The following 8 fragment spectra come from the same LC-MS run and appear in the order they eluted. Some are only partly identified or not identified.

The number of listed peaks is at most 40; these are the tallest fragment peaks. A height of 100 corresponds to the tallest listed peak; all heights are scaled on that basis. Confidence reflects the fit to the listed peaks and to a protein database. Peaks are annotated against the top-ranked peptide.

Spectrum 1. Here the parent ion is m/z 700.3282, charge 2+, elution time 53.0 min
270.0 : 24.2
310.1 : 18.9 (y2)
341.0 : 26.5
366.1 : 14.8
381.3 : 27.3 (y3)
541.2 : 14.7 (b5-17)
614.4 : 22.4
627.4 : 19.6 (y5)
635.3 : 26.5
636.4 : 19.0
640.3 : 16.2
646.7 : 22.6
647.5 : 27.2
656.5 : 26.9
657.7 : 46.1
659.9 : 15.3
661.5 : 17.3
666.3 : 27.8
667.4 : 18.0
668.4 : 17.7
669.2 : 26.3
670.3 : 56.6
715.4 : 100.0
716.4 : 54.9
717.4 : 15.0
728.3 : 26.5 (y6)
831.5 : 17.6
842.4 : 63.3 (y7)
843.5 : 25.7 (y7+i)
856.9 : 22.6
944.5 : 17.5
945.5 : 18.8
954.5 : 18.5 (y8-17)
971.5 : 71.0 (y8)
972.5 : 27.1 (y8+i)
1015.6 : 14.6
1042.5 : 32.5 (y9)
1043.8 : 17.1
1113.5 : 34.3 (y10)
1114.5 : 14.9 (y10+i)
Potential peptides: {"K[+43.0058]DAAENTM[+15.9949]VAYK": "medium", "[+43.0058]-KDAAENTM[+15.9949]VAYK": "very low"}
The site of the modification is ambiguous.
Precursor neutral mass: 1398.642 Da

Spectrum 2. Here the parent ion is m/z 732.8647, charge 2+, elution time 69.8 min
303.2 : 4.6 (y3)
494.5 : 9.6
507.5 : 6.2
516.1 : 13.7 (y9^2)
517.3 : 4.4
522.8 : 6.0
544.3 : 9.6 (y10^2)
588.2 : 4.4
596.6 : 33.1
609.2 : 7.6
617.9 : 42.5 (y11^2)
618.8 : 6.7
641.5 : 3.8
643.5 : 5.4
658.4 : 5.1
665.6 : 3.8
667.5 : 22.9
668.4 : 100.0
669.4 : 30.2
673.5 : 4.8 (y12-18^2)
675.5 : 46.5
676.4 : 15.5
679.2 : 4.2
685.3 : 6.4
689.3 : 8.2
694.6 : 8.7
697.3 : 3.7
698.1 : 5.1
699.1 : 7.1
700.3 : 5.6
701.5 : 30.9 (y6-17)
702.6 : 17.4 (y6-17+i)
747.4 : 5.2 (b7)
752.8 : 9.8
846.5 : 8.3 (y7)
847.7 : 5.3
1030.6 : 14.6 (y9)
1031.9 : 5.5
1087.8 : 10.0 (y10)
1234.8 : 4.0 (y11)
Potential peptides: {"TEFGPSQPFK[+43.0058]GAR": "low"}
Precursor neutral mass: 1463.715 Da

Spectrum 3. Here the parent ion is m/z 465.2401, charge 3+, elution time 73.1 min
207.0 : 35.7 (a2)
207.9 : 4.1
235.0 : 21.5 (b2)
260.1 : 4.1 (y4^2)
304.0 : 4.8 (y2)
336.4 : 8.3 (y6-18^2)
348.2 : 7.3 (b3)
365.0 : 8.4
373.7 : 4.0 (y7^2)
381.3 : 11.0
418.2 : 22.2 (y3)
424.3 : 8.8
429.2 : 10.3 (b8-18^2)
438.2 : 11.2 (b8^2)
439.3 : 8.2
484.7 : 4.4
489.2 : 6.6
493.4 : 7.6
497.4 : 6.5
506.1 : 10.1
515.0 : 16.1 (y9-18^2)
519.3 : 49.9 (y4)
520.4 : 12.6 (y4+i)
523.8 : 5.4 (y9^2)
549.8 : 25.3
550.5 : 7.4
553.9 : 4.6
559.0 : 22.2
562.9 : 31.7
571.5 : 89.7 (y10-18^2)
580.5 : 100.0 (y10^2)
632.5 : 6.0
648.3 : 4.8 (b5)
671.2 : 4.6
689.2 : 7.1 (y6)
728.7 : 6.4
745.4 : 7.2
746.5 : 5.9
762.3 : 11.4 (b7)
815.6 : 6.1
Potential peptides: {"SFLEK[+43.0058]GGLTNER": "medium"}
Precursor neutral mass: 1392.698 Da

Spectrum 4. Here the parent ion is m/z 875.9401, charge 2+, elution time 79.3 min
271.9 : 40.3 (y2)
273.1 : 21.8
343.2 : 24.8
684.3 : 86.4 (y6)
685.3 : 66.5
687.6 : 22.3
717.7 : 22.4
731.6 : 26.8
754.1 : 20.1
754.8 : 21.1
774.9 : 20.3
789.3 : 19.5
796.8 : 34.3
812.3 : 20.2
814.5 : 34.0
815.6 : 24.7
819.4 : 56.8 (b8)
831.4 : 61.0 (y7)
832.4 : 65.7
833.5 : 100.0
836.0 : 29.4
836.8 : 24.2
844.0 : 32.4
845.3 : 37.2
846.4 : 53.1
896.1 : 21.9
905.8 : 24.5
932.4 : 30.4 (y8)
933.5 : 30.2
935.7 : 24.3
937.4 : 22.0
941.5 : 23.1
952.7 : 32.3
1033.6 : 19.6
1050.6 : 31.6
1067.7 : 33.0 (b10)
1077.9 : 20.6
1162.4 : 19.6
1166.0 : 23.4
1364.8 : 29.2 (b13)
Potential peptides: {"FVDAASGK[+43.0058]TFPTVDPR": "very low", "[+43.0058]-FVDAASGKTFPTVDPR": "very low"}
The site of the modification is ambiguous.
Precursor neutral mass: 1749.866 Da

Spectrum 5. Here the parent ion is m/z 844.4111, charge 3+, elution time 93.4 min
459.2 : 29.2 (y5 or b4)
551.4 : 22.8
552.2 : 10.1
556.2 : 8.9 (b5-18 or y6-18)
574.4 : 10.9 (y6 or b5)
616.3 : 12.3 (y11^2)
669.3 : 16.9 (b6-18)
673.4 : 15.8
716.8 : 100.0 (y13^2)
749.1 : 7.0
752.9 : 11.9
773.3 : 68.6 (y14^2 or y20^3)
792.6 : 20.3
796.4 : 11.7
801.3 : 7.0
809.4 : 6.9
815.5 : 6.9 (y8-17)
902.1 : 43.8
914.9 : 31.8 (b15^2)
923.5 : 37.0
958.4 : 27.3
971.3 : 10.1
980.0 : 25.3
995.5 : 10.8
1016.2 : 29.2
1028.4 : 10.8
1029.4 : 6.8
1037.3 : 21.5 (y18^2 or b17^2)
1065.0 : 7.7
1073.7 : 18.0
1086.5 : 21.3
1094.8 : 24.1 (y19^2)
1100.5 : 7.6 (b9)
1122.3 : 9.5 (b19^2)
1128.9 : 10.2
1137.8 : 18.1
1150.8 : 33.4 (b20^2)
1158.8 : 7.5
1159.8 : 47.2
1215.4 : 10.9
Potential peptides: {"LTEDDLK[+43.0058]EISNEIREEDVAGGR": "medium"}
Precursor neutral mass: 2530.211 Da

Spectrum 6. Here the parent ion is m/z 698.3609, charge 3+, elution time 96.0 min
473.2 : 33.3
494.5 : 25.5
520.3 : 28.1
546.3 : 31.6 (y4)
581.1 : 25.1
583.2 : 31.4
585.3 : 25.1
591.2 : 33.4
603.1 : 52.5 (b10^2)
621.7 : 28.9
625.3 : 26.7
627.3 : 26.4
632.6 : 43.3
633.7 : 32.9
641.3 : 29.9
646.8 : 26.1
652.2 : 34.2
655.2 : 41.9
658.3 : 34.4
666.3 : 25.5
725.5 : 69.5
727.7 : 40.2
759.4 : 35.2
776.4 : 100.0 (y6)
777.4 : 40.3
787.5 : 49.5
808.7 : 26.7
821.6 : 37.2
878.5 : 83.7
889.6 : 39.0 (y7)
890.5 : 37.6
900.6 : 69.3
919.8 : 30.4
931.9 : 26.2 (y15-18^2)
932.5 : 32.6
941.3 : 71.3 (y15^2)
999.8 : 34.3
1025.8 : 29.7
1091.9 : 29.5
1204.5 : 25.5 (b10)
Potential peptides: {"IVTFNSDWQLLTEK[+43.0058]EAR": "low"}
Precursor neutral mass: 2092.061 Da

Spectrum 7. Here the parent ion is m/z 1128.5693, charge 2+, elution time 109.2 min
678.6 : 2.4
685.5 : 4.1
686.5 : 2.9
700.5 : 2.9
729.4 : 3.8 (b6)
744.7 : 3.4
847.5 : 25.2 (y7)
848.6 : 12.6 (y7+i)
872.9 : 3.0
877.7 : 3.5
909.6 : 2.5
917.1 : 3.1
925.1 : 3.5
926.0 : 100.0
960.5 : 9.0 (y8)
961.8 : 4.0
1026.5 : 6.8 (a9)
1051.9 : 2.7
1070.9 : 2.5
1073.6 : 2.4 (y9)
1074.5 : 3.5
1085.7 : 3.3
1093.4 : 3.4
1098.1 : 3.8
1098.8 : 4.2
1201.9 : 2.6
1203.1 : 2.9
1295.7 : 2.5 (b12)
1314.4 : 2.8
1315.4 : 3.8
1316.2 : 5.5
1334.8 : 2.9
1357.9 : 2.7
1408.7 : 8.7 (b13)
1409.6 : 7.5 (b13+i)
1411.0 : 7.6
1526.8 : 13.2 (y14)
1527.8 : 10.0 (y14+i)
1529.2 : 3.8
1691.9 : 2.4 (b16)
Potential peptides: {"FEEPPEPDLGALLPEGFLER at M+1": "fairly high"}
Theoretical neutral mass: 2254.1158 Da; Backbone bonds with an ion: 5 of 19; Precursor neutral mass: 2255.124 Da (M+1 peak)

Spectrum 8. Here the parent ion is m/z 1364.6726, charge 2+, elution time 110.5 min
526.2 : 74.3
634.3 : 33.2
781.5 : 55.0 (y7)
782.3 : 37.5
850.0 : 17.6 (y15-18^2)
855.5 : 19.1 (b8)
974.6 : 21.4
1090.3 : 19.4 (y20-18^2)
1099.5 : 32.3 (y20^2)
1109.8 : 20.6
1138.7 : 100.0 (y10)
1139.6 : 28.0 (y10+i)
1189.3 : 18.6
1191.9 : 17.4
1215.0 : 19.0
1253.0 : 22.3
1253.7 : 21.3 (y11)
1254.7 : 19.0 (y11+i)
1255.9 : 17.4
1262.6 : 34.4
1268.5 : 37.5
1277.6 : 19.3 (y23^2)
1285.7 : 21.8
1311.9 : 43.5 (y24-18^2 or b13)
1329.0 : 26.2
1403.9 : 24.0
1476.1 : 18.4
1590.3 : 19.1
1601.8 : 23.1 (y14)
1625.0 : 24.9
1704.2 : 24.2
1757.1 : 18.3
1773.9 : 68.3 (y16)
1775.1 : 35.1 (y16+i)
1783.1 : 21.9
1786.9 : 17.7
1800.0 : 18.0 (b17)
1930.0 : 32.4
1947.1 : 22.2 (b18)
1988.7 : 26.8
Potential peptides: {"SSDQLPINVGDANYDPLFPFGYGLK at M+1": "fairly high"}
Theoretical neutral mass: 2726.3228 Da; Backbone bonds with an ion: 9 of 24; Precursor neutral mass: 2727.331 Da (M+1 peak)

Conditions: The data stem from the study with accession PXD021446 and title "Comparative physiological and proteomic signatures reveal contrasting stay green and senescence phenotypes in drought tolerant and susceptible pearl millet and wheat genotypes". The study covers Triticum aestivum and [Pennisetum] glaucum subsp. monodii. Proteins were digested with trypsin. Measured on LTQ Orbitrap Elite (CID). Low-resolution MS/MS; allow 0.5 m/z on fragment masses.